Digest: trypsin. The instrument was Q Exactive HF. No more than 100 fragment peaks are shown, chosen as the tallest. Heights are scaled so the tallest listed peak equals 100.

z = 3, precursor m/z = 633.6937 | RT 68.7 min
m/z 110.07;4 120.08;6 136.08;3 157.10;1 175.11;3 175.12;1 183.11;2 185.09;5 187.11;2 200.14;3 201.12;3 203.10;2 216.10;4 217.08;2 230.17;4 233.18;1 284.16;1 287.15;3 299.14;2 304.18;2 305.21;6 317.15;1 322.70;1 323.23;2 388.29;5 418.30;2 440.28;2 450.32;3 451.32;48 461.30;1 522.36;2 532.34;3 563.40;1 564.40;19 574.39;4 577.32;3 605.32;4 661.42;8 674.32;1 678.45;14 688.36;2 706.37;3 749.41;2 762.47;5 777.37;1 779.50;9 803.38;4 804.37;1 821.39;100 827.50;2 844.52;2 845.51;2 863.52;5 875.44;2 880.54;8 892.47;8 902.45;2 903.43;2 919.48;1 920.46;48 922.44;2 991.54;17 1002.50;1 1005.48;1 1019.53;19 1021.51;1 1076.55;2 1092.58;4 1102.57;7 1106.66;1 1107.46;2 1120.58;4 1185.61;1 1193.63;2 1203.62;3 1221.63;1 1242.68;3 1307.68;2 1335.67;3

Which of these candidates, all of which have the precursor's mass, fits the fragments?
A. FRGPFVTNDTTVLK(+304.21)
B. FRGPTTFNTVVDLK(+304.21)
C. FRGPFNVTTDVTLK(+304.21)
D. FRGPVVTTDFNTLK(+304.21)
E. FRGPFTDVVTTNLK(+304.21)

E, i.e. FRGPFTDVVTTNLK(+304.21).

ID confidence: 99%
Peaks accounted for:
imm(F): 120.08
TT-28 internal: 175.11
VT-18 internal: 183.11
TT-18 internal: 185.09
VT internal: 201.12
TT internal: 203.10
TN internal: 216.10
TD internal: 217.08
b2-17: 287.15
TTN-18 internal: 299.14
b2: 304.18
tag ion: 305.21
TTN internal: 317.15
y1: 451.32
y2: 564.40
a5: 577.32
b5: 605.32
y3-17: 661.42
y3: 678.45
b6-18: 688.36
b6: 706.37
y4-17: 762.47
y4: 779.50
b7-18: 803.38
b7-17: 804.37
b7: 821.39
y5-17: 863.52
y5: 880.54
a8: 892.47
b8-18: 902.45
b8-17: 903.43
b8: 920.46
a9: 991.54
b9-17: 1002.50
b9: 1019.53
a10: 1092.58
b10-18: 1102.57
b10: 1120.58
a11: 1193.63
b11-18: 1203.62
b11: 1221.63
a12: 1307.68
b12: 1335.67